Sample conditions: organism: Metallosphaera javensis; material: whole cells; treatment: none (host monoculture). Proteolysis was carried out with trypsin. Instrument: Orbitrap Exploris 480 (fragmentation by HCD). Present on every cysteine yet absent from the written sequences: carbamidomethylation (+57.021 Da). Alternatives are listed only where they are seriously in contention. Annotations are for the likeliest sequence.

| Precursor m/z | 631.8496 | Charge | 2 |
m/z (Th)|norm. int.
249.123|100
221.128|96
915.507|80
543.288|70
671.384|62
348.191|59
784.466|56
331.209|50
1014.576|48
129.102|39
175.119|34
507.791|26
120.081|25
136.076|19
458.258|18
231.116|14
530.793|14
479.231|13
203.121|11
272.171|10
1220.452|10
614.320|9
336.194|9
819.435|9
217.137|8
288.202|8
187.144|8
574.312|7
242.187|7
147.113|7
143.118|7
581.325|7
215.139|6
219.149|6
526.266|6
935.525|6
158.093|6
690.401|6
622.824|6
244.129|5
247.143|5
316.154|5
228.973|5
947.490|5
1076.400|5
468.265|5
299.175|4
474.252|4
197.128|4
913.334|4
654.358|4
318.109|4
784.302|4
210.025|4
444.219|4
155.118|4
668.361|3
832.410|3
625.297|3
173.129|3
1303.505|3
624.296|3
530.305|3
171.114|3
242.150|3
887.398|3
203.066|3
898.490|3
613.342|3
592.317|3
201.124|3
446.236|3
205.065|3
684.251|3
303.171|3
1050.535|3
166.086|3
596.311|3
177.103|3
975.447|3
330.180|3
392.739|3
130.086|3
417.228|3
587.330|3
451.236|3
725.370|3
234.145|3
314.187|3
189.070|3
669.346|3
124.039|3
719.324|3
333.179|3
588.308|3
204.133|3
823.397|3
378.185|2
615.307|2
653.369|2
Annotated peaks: {"y1 +R": 175.119, "y3 +GV": 331.209, "y4 +D": 446.236, "y5 +P": 543.288, "y6 +K": 671.384, "y6++": 336.194, "y7 +I": 784.466, "y7++": 392.739, "y8 +M": 915.507, "y8++": 458.258, "y9 +V": 1014.576, "y9++": 507.791, "y10++ +F": 581.325, "b2 +TF": 249.123, "b3 +V": 348.191, "b4 +M": 479.231, "b5 +I": 592.317, "y1-NH3": 158.093, "y5-NH3": 526.266, "y6-H2O": 653.369, "y6-NH3": 654.358, "b3-H2O": 330.180, "a2": 221.128, "a4": 451.236, "internal VM-CO": 203.121, "internal FV-CO": 219.149, "internal VM": 231.116, "internal IK": 242.187, "internal FV": 247.143, "internal FVM": 378.185, "immonium F": 120.081}
Possible sequences:
#1 TFVMIKPDGVR (confidence 0.99)
Mods: none
Mass error: -0.5 ppm
Intensity explained: 70%
Bond coverage: 9 of 10
Neutral mass: 1261.685 Da
Order not fixed by the main ion series: G9-V10